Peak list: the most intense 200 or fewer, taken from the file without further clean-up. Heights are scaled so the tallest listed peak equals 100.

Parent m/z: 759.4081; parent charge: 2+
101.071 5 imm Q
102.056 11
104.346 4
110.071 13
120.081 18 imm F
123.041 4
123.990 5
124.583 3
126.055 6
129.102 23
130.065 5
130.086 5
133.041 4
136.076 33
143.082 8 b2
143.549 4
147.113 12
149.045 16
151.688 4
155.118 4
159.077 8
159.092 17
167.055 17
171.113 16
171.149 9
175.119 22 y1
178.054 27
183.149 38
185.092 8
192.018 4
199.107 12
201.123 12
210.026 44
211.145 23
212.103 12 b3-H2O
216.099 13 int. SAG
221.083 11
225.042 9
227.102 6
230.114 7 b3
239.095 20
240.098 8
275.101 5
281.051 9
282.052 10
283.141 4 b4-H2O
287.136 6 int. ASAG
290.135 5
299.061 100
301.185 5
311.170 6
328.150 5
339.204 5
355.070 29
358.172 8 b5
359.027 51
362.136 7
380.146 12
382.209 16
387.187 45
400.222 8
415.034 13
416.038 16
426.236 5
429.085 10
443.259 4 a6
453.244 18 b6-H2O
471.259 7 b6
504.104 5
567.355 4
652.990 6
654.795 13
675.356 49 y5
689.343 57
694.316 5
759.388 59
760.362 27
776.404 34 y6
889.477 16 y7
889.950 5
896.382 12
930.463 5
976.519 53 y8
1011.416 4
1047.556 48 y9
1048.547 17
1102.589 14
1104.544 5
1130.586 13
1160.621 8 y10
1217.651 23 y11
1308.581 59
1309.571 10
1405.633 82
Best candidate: AASAGLASLTPQQFR (99%)
Elemental formula: C66H108N20O21
Calculated monoisotopic mass: 1516.7998 Da
Error: +1.2 ppm
Explained intensity: 23%
Cleavages seen: 10 of 14
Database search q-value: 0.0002
Order not shown by the fragments: P11-F14

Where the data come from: Peptides were produced with trypsin as the protease. Instrument | Orbitrap Fusion. Processing: isotope clusters collapsed and converted to charge 1; other peaks left as measured.